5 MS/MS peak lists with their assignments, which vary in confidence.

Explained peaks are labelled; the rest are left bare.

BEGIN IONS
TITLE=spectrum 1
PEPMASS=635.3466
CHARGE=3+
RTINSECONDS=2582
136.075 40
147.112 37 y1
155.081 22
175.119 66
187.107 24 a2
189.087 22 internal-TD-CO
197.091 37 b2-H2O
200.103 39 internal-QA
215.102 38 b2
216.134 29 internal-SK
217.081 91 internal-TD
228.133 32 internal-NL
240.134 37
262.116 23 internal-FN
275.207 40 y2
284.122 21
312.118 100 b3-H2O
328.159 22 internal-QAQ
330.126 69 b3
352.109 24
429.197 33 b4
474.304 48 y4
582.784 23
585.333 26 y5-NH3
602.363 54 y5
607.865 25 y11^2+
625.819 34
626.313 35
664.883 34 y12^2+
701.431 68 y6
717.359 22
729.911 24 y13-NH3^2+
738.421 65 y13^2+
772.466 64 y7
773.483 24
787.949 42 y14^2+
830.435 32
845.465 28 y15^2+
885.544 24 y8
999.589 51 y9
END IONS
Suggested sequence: [Acetyl]-ATDVFNSKNLAVQAQKK
Estimated confidence: high
PTMs: acetylation on the N-terminus; Monoisotopic mass: 1903.0163 Da; Protein match: Tumor necrosis factor alpha-induced protein 8 (TNFAIP8, O95379); Order not fixed by the main ion series: A1-T2, S7-K8, A14-Q15

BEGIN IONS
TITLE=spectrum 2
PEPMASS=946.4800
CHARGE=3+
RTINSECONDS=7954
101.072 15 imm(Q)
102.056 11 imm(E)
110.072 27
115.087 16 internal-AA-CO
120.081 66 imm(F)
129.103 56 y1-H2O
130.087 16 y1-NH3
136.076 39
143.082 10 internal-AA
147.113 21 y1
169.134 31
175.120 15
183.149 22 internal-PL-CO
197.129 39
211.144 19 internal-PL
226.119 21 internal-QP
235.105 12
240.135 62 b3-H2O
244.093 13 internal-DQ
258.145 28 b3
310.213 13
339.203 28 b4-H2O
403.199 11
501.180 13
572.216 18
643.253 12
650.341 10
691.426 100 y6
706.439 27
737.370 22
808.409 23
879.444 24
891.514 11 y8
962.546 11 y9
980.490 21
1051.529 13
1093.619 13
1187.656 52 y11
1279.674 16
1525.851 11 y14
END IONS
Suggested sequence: ASVVDQDSFSGFAPLQPQAAEPPPRPK picked at isotope +1
Estimated confidence: fairly high
PTMs: none; Monoisotopic mass: 2835.4192 Da; Protein match: Neutrophil cytosol factor 2 (NCF2, P19878); Order not fixed by the main ion series: A1-V3, V4-A13, P14-Q16, P17-Q18, A20-E21, P22-P26

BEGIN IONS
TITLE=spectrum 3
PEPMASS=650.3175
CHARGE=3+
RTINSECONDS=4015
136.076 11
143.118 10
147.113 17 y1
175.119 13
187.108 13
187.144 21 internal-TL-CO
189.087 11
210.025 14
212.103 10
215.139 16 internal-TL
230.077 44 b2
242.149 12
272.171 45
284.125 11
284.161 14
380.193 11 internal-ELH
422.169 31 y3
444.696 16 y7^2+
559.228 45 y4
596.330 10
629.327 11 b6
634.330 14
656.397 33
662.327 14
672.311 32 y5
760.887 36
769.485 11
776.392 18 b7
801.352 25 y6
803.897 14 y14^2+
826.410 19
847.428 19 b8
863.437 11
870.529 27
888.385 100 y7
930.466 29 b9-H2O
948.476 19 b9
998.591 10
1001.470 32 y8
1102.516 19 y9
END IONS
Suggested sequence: DNLKGTFATLSELHC[Carbamidomethyl]DK
Estimated confidence: high
PTMs: carbamidomethylation on C15; Monoisotopic mass: 1947.9360 Da; Protein match: Hemoglobin subunit beta (HBB, P68871); Order not fixed by the main ion series: D1-N2, K4-T6, C15-D16

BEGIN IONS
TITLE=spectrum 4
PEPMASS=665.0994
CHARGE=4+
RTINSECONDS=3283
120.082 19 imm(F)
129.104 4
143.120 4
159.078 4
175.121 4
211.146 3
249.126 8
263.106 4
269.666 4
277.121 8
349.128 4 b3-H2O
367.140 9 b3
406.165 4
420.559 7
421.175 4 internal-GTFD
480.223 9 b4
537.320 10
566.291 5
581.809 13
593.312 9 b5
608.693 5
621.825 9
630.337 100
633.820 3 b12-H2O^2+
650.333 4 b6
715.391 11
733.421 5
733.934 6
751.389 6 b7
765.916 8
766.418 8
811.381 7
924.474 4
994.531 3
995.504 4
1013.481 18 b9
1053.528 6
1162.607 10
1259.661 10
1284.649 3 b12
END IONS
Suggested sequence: DNHLLGTFDLTGIPPAPRGVPQ[Deamidated]IEV
Estimated confidence: low
Not ruled out: DNHLLGTFDLTGIPPAPRGVPQIEV picked at isotope +1 (very low)
Protein match: Endoplasmic reticulum chaperone BiP (HSPA5, P11021)

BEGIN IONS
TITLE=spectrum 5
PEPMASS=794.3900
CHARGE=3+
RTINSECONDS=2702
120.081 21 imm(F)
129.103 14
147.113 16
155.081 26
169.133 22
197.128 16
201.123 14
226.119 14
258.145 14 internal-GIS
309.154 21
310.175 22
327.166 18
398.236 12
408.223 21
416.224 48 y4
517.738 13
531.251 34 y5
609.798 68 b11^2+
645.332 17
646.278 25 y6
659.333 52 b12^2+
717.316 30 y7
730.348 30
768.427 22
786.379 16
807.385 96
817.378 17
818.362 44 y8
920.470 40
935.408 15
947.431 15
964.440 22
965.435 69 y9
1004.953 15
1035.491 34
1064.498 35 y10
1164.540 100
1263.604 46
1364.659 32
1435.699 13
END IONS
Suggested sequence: LGISPFHEHAEVVFTAN[Deamidated]DSGPR
Estimated confidence: fairly high
PTMs: deamidation on N17; Monoisotopic mass: 2380.1448 Da; Protein match: Transthyretin (TTR, P02766); Order not fixed by the main ion series: L1-E11, S19-R22

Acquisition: Sample species: Homo sapiens. Peptides were fragmented with HCD.